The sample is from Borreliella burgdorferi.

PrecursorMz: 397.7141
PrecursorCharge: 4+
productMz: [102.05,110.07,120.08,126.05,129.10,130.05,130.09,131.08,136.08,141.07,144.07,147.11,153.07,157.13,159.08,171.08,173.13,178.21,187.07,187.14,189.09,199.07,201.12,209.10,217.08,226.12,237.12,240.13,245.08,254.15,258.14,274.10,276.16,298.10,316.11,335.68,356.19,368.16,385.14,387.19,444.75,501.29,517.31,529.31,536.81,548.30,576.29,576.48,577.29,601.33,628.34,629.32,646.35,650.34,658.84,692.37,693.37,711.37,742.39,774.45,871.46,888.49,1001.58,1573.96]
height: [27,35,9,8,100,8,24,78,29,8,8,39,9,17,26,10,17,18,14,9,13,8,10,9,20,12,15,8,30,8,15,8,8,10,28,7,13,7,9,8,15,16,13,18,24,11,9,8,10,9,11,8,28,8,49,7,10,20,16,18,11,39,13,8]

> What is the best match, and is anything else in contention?
ISAN[Deamidated]EAINKENQKK
Confidence: secure, 99%
Alternative assignments: -

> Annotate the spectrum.
129.10,y(1)-H2O
658.84,y(11)++
888.49,y(7)
147.11,y(1)
316.11,AN[Deamidated]E internal
646.35,y(5)
102.05,Imm-E
130.09,y(1)-NH3
536.81,y(9)++
774.45,y(6)
173.13,a(2)
501.29,y(8)++
444.75,y(7)++
1001.58,y(8)
517.31,y(4)
628.34,y(5)-H2O
871.46,y(7)-NH3
298.10,AN[Deamidated]E-H2O internal
201.12,b(2)
601.33,y(10)++
254.15,b(3)-H2O
387.19,b(4)
274.10,SAN[Deamidated] internal
650.34,y(11)-NH3++
629.32,y(5)-NH3

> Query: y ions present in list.
y1, y4, y5, y6, y7, y8, y9, y10 and y11.

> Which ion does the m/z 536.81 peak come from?
m/z: 536.81 | Ion: y(9)++ | Description: the last 9 residues (AINKENQKK), charge 2+